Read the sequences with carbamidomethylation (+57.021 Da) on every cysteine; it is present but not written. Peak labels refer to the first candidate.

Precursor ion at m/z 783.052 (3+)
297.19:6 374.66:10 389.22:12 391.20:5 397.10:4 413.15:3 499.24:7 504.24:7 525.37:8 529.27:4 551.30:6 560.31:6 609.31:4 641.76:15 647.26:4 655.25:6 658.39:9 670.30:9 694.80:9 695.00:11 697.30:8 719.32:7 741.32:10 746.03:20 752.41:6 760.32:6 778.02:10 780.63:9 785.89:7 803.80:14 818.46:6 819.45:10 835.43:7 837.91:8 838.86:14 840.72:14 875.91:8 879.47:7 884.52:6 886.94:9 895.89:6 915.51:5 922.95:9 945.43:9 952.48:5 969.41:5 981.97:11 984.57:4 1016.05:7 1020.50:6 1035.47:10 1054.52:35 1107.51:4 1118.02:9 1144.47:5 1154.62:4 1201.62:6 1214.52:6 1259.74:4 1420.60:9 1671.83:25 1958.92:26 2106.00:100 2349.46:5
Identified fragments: 818.46 [y_7], 785.89 [y_13^2], 1671.83 [y_14 +T], 886.94 [y_15^2 +T], 1958.92 [y_17 +DA], 2106.00 [y_18 +F], 389.22 [b_3 +IQF], 504.24 [b_4 +D]
Rank 1: IQFDATTEQLNHMMQELVAK (0.90)
Modified residues: none
Elemental formula: C101H163N27O33S2
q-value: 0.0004
Species: Mus musculus
Observed mass: 2346.134 Da

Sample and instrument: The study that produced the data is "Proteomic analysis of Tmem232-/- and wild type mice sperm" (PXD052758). Sample source (organism): Mus musculus. Sample details: material: sperm from caudal epididymis; time: 8 weeks old; multiplexed genotypes: Tmem232 knockout and wild type. Digestion: trypsin. Instrument used: timsTOF Pro. Where isotope peaks gave a fragment's charge, it was converted to its singly charged m/z.